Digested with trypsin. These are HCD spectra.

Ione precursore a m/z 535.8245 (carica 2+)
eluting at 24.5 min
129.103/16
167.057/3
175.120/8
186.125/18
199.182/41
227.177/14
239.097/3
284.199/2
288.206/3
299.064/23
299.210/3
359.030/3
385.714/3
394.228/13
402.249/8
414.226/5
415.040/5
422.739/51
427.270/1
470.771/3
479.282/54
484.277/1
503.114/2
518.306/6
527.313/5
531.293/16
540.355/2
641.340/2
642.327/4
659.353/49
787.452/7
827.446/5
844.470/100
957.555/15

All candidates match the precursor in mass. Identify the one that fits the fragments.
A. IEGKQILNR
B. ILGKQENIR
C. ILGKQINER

Answer: B, ILGKQENIR.

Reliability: 99%
Explained peaks: 175.120 -> y1 | 186.125 -> GK internal | 199.182 -> a2 | 227.177 -> b2 | 284.199 -> b3 | 288.206 -> y2 | 299.210 -> LGK internal | 385.714 -> y6-NH3²⁺ | 394.228 -> y6²⁺ | 402.249 -> y3 | 414.226 -> y7-NH3²⁺ | 422.739 -> y7²⁺ | 427.270 -> LGKQ internal | 470.771 -> y8-NH3²⁺ | 479.282 -> y8²⁺ | 527.313 -> precursor-NH3²⁺ | 531.293 -> y4 | 540.355 -> b5 | 641.340 -> y5-H2O | 642.327 -> y5-NH3 | 659.353 -> y5 | 787.452 -> y6 | 827.446 -> y7-NH3 | 844.470 -> y7 | 957.555 -> y8